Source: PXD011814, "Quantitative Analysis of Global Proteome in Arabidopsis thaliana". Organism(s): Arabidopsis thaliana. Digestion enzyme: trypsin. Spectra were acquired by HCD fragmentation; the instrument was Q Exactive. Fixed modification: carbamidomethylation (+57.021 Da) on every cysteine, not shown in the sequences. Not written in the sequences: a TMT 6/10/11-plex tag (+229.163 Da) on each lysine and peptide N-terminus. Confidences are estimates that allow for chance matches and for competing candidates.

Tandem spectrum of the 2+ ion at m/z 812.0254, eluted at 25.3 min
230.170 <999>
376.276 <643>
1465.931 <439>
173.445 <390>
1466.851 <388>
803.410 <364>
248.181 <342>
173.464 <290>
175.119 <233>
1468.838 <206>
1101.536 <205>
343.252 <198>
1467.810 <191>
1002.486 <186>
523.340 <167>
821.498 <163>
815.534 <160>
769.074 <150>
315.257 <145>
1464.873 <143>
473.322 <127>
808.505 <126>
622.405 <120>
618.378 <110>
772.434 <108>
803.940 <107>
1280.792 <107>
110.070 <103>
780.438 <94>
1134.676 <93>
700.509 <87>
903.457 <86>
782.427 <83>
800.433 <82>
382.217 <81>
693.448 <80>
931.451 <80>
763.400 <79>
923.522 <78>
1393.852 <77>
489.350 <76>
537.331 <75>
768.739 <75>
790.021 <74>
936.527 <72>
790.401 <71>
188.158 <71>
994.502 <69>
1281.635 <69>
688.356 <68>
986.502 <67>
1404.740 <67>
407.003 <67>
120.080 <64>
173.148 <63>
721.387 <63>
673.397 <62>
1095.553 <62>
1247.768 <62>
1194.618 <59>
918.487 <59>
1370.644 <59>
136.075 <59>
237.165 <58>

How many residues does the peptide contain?
Length: 8 residues.

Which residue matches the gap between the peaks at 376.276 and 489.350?
Between the peaks lies a gap of 113.074, matching leucine or isoleucine (L/I), for which the residue mass is 113.084.

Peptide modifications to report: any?
No reportable modification.

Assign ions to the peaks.
y1 +K 376.28 | y2 +L 489.35 | y5 +TFA 808.51 | y7 +KD 1280.79 | b1 +I 343.25 | b2 +K 700.51 | b3 +D 815.53 | b6 +TFA 1134.68 | b7 +L 1247.77 | a1 315.26 | imm F 120.08 | whole tag 230.17

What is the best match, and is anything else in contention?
{"IKDTFALK": "90%"}

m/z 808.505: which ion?
m/z 808.505 = y5; the last 5 residues (TFALK), charge 1+.

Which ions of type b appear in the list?
b1, b2, b3, b6 and b7.